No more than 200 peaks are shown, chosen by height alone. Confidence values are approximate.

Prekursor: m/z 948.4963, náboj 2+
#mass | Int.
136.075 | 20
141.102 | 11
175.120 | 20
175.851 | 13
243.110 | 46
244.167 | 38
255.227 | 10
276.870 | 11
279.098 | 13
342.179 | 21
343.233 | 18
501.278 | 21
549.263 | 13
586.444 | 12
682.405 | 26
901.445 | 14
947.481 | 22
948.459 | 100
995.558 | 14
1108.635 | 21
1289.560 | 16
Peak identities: 243.110 (b2), 244.167 (y2), 342.179 (b3), 343.233 (y3), 682.405 (y6), 901.445 (b8), 995.558 (y9), 1108.635 (y10)
Peptide: NQVM[+15.9949]EGLLQANPIEVPK
Estimated probability: 90%
Competing matches: nothing close
PTMs: oxidation on M4; Chemical formula: C82H138N22O27S; Precursor mass error: -2.2 ppm; Explained intensity: 41%; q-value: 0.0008; From protein: Trigger factor (tig, Q9I2U2); Residues: 288-304; Residues whose order the peaks leave open: N1-Q2, M4-L7, Q9-N11, P12-E14, P16-K17

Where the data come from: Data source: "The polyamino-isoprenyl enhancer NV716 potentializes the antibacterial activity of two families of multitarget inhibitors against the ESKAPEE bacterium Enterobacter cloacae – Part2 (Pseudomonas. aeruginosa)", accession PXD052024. Sample: Pseudomonas aeruginosa BWHPSA046. Recorded for this sample: strain: PAO1; material: total cell lysate; extract: streptavidin enrichment of desthiobiotin-clicked proteins. Digestion was done with trypsin. Instrument of acquisition: Q Exactive Plus. Where isotope peaks gave a fragment's charge, it was converted to its singly charged m/z.